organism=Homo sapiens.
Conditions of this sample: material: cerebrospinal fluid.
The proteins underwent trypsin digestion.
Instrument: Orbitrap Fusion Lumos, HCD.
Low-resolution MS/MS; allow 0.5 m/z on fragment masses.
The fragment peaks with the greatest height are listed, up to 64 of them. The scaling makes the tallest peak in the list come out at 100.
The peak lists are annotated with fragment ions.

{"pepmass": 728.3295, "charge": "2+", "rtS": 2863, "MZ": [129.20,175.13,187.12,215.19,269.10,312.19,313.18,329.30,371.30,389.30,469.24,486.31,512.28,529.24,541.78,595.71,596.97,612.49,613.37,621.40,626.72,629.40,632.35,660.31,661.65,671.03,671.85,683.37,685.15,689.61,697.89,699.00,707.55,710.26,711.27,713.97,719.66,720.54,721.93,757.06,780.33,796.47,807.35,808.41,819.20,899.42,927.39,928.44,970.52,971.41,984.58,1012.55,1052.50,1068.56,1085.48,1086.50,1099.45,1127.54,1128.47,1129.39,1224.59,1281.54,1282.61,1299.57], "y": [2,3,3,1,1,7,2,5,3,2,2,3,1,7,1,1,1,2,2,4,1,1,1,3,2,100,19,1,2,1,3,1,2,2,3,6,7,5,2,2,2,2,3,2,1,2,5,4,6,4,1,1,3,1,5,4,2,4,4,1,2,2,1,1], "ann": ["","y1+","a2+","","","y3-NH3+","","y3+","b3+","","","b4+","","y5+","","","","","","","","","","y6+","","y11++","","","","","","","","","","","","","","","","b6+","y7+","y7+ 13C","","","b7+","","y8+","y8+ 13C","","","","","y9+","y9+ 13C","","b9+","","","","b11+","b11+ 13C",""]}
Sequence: DVRDYFMPCPGR (prob. 99%)
Mass error: +0.7 ppm; Intensity explained: 61%; Bonds covered: 8 of 11; Protein: Hemopexin (HPX, P02790); Position in protein: 223-234